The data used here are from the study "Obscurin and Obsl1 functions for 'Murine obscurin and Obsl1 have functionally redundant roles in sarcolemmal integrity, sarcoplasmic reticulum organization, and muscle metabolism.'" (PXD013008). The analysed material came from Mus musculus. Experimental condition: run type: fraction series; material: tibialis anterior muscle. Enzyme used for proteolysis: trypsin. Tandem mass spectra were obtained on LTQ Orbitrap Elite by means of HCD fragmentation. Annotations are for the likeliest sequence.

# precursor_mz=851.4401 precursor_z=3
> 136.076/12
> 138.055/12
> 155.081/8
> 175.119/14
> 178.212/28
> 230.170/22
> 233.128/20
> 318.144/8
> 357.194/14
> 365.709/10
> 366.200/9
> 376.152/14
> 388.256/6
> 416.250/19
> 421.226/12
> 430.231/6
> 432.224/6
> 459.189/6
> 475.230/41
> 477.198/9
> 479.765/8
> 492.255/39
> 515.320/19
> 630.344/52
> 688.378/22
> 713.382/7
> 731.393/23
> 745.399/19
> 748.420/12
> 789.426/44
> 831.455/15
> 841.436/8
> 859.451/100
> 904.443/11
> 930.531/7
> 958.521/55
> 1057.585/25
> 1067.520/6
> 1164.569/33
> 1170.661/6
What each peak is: imm(Y) = 136.076, internal-PG = 155.081, y1 = 175.119, tag ion = 230.170, internal-PGY = 318.144, internal-PYD = 376.152, a1 = 388.256, b1 = 416.250, y4-NH3 = 475.230, internal-PYDT = 477.198, y4 = 492.255, b2 = 515.320, b3 = 630.344, y6 = 688.378, b4-H2O = 713.382, b4 = 731.393, y7 = 789.426, a5 = 831.455, b5-H2O = 841.436, b5 = 859.451, y8 = 904.443, a6 = 930.531, b6 = 958.521, b7 = 1057.585, y9 = 1067.520, y10 = 1164.569, b8 = 1170.661
Matches:
- [+229.1629]-WVDTQVVLAM[+15.9949]PYDTPVPGYR: 99%
Elemental formula: C115[13C]4H179N26[15N]O33S | Calculated monoisotopic mass: 2551.2984 Da | Explained intensity: 80% | Order taken from the database: A9-M10, P15-V16, P17-Y19